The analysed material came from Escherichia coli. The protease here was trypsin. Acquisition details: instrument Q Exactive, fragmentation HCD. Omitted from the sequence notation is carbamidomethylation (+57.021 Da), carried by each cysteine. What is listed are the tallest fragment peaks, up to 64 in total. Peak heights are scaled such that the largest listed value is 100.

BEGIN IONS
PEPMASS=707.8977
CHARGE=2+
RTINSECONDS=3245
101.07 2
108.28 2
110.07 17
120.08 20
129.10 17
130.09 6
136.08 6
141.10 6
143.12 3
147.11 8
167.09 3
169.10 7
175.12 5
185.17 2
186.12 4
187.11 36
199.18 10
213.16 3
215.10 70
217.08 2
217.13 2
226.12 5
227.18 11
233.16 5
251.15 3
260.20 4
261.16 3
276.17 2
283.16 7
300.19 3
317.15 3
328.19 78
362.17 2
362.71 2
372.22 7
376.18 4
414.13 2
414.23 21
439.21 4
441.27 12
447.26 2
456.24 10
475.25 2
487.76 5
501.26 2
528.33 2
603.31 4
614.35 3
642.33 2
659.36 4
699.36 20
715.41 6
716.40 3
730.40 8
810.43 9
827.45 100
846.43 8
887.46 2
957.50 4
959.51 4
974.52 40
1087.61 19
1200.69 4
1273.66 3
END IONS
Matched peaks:
147.11	y1 +K
372.22	y3 +PQ
528.33	y4 +R
659.36	y5 +M
730.40	y6 +A
827.45	y7 +P
414.23	y7++
974.52	y8 +F
487.76	y8++
1087.61	y9 +L
1200.69	y10 +I
215.10	b2 +DV
328.19	b3 +I
441.27	b4 +L
887.46	b8
129.10	y1-H2O
130.09	y1-NH3
810.43	y7-NH3
957.50	y8-NH3
187.11	a2
300.19	a3
141.10	internal PA-CO
169.10	internal PA
185.17	internal VI-CO
199.18	internal IL-CO
213.16	internal VI
226.12	internal PQ
227.18	internal IL
233.16	internal LF-CO
261.16	internal LF
456.24	internal PAMR
101.07	immonium Q
120.08	immonium F
Potential peptides:
1. DVILFPAMRPQK (0.99)
Elemental formula: C65H107N17O16S | Theoretical neutral mass: 1413.7802 Da | Error: +0.4 ppm | Intensity explained: 80% | Bond coverage: 9 of 11 | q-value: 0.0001 | From protein: Lysine--tRNA ligase, heat inducible (lysU, P0A8N6) | Species: Escherichia coli | Order taken from the database: D1-V2, P10-Q11